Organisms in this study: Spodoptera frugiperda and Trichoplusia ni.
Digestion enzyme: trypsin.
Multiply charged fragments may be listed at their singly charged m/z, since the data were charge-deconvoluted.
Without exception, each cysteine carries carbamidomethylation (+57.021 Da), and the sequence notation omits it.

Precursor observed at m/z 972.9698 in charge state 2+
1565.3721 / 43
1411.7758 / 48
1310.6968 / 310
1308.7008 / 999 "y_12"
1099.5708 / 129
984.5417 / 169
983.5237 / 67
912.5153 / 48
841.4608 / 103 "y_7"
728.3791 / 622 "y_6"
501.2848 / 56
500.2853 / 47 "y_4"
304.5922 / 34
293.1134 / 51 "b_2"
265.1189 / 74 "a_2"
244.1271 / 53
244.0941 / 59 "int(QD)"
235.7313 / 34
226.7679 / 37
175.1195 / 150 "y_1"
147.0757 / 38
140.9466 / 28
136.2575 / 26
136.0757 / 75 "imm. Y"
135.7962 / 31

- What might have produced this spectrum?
  1) YEQDTPIDAALPMPLDR: 99%

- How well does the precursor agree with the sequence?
  The calculated value is m/z 972.9722, and the resulting error is -2.5 ppm.

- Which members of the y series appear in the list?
  y1, y4, y6, y7 and y12.

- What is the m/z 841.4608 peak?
  The ion observed at m/z 841.4608 is y_7. It represents the last 7 residues (LPMPLDR), charge 1+.

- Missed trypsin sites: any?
  Zero missed sites.